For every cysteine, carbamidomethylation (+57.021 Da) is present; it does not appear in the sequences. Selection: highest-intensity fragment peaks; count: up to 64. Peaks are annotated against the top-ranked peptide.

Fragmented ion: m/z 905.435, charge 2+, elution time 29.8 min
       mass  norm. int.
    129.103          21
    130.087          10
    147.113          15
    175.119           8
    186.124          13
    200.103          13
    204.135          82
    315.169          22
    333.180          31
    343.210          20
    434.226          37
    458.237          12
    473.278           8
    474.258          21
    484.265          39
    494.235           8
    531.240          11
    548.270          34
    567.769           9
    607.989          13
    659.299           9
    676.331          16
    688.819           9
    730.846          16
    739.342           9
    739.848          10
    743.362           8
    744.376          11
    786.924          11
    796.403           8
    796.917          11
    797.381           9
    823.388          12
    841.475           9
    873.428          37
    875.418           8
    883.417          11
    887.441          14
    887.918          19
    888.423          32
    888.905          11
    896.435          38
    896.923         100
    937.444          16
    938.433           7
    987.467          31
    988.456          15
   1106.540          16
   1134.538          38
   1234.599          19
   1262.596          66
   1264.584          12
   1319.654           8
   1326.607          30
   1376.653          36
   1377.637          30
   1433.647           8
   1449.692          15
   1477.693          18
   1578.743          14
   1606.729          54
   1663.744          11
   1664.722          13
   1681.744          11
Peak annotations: 129.103 is y1-H2O, 130.087 is y1-NH3, 147.113 is y1, 186.124 is y2-H2O, 200.103 is b2, 204.135 is y2, 315.169 is y3-H2O, 333.180 is y3, 434.226 is y4, 484.265 is b4, 494.235 is b8++, 531.240 is y5-NH3, 548.270 is y5, 567.769 is b9++, 659.299 is y6-NH3, 676.331 is y6, 688.819 is b11++, 739.342 is b12++, 739.848 is b12++ iso1, 744.376 is b6, 797.381 is y13-NH3++, 823.388 is y7, 873.428 is b7, 896.435 is prec-H2O++, 896.923 is prec-NH3++, 937.444 is y8, 987.467 is b8, 1106.540 is a9, 1134.538 is b9, 1234.599 is a10, 1262.596 is b10, 1326.607 is y11, 1376.653 is b11, 1449.692 is a12, 1477.693 is b12, 1578.743 is a13, 1606.729 is b13, 1663.744 is b14
First choice: AQQRPYENFQNTEGK (0.99)
Mods: none; Calculated monoisotopic mass: 1808.8442 Da; Backbone bonds with an ion: 11 of 14; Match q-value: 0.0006; Protein match: Receptor-interacting serine/threonine-protein kinase 1 (RIPK1, Q13546); Protein positions: 421-435; Species: Homo sapiens; Precursor neutral mass: 1808.855 Da; Termini: one end was not made by the enzyme; Residues the ladder does not order: A1-Q2, Q3-R4, P5-Y6

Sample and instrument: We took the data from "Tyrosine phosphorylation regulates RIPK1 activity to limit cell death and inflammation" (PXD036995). Organism of origin: Homo sapiens. The protein sample was treated with trypsin for digestion. Mass spectrometer: Orbitrap Fusion. Fragmentation method: HCD.